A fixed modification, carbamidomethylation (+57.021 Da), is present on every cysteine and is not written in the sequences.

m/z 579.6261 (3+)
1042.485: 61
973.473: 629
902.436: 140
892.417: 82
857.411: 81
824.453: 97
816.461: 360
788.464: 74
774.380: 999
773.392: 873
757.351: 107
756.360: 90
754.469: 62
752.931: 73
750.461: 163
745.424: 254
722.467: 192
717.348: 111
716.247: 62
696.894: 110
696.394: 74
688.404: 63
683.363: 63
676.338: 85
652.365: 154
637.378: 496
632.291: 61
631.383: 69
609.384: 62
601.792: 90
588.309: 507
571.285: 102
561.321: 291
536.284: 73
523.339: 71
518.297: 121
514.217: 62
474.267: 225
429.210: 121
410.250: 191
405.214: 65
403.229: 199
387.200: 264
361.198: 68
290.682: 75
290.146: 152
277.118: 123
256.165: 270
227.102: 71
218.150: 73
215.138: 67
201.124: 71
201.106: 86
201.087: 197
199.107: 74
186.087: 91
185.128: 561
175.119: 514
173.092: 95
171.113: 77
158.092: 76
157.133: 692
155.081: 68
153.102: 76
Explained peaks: [(158.092, "y1-NH3+"), (175.119, "y1+"), (186.087, "internal GGA"), (290.146, "y2+"), (387.200, "b3-H2O+"), (403.229, "y3+"), (405.214, "b3+"), (474.267, "y4+"), (518.297, "b4+"), (571.285, "y5-NH3+"), (588.309, "y5+"), (631.383, "b5+"), (688.404, "b6+"), (717.348, "y6+"), (745.424, "b7+"), (756.360, "y7-H2O+"), (757.351, "y7-NH3+"), (774.380, "y7+"), (788.464, "a8+"), (816.461, "b8+"), (857.411, "y8-CH4SO+"), (1042.485, "y11-CH4SO+")]
Proposed sequence: KFEILGGAM[Oxidation]GENALDR [0.99]
PTMs: oxidation on M9
Matched intensity: 39%
Protein: Large ribosomal subunit protein uL10 (rplJ, Q5LMQ3)
Location: 102-117
Species: Ruegeria pomeroyi
Another precursor seems to contribute: AIAEPDSIWR [z=2] - b2+ 185.128, b3+ 256.165, y2+ 361.198, y5+ 676.338, y6+ 773.392, y7+ 902.436, y8+ 973.473

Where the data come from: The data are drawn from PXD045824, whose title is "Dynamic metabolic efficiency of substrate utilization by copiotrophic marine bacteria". The study covers Alteromonas macleodii and Ruegeria pomeroyi DSS-3. Sample details: strain: DSS-3; material: cells; medium: acetate. Digestion was done with trypsin. Data acquired on Orbitrap Fusion.